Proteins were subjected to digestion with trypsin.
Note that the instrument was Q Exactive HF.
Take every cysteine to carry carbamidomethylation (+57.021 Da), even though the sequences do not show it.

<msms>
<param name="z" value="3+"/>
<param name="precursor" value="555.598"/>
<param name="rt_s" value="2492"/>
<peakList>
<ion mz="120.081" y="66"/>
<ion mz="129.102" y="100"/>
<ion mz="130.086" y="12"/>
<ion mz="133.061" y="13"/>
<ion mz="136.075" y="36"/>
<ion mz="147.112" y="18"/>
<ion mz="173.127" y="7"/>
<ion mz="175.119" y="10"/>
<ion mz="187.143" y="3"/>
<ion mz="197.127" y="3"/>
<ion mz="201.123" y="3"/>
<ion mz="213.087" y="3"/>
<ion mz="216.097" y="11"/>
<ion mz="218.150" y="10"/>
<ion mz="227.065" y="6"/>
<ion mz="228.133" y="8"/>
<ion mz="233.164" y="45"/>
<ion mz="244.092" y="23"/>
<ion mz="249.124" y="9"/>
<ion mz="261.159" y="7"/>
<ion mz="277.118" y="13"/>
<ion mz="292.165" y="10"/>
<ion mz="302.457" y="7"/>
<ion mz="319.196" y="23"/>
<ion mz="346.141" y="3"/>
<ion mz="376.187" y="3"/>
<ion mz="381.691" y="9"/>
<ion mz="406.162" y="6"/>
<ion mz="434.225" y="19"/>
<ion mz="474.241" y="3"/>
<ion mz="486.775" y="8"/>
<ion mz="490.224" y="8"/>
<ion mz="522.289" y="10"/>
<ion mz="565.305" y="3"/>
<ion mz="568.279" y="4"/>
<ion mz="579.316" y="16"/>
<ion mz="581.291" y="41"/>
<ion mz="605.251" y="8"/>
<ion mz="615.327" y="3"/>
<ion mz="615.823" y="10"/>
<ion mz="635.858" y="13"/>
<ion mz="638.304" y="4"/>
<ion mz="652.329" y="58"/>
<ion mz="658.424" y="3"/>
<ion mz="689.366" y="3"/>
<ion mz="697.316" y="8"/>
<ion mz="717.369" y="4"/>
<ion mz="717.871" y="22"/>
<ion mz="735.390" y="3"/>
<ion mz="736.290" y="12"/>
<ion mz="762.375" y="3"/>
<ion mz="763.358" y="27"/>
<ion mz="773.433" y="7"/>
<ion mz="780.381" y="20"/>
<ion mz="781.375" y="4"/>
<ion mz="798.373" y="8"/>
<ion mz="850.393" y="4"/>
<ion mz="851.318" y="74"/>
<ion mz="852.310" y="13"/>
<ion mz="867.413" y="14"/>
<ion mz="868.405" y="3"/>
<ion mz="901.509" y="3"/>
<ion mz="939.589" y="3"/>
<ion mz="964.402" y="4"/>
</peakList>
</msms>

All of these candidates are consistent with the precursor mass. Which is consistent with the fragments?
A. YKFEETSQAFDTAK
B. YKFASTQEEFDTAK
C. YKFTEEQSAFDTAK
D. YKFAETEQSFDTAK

A, sequence YKFEETSQAFDTAK.

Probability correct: 99%
Interpreted peaks: 120.081 (immonium F) | 129.102 (y1-H2O+) | 130.086 (y1-NH3+) | 136.075 (immonium Y) | 147.112 (y1+) | 201.123 (y2-NH3+) | 216.097 (int(SQ)) | 218.150 (y2+) | 249.124 (int(FE-CO)) | 277.118 (int(FE)) | 292.165 (b2+) | 319.196 (y3+) | 381.691 (y7-H2O++) | 406.162 (int(FEE)) | 434.225 (y4+) | 568.279 (b4+) | 581.291 (y5+) | 652.329 (y6+) | 697.316 (b5+) | 762.375 (y7-H2O+) | 763.358 (y7-NH3+) | 780.381 (y7+) | 798.373 (b6+) | 850.393 (y8-NH3+) | 867.413 (y8+)